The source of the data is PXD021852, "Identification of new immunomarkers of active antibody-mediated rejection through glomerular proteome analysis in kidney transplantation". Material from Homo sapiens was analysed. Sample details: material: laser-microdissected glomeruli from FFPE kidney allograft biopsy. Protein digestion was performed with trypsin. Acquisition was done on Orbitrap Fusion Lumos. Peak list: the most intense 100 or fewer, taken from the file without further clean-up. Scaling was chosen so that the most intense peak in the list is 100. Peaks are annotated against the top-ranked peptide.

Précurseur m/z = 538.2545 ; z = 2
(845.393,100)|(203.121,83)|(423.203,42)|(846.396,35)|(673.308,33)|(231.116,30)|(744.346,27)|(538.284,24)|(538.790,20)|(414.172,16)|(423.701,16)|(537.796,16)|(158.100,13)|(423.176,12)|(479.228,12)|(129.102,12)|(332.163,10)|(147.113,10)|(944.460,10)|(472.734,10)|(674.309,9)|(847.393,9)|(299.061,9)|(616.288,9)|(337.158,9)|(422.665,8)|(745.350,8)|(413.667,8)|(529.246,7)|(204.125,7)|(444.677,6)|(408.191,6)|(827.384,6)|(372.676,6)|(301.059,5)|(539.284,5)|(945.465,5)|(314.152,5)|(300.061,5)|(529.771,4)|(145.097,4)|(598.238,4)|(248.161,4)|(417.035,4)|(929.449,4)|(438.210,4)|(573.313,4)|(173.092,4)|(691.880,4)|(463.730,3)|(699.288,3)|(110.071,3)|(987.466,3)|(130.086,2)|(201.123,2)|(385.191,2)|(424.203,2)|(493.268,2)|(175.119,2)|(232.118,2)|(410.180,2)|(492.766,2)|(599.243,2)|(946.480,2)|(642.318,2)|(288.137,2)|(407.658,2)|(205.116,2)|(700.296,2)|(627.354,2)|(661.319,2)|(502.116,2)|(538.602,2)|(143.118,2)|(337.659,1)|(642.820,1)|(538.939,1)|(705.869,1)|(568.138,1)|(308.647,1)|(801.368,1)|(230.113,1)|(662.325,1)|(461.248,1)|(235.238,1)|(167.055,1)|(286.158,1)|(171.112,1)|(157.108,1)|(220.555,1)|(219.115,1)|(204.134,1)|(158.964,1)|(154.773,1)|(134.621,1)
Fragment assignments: 110.071: imm(H), 129.102: y1-H2O, 130.086: y1-NH3, 145.097: int(TA-CO), 147.113: y1, 173.092: int(TA), 201.123: int(VT), 203.121: a2, 204.125: a2 M+1, 230.113: int(TAG), 231.116: b2, 232.118: b2 M+1, 248.161: y2, 308.647: y5++, 314.152: b3-H2O, 332.163: b3, 337.158: y6++, 337.659: y6++ M+1, 372.676: y7++, 385.191: b4-H2O, 408.191: y3, 423.203: y8++, 463.730: y9-H2O++, 472.734: y9++, 479.228: y4, 529.246: p-H2O++, 616.288: y5, 673.308: y6, 674.309: y6 M+1, 744.346: y7, 745.350: y7 M+1, 827.384: y8-H2O, 845.393: y8, 846.396: y8 M+1, 847.393: y8 M+2, 944.460: y9, 945.465: y9 M+1
Candidates, best first:
1) MVTAGHAC[Carbamidomethyl]TK | very high
Mods: carbamidomethylation on C8
Intensity explained: 68%
Cleavages seen: 9 of 9
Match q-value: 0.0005
Organism: Homo sapiens
Precursor neutral mass: 1074.494 Da
Termini: one end was not made by the enzyme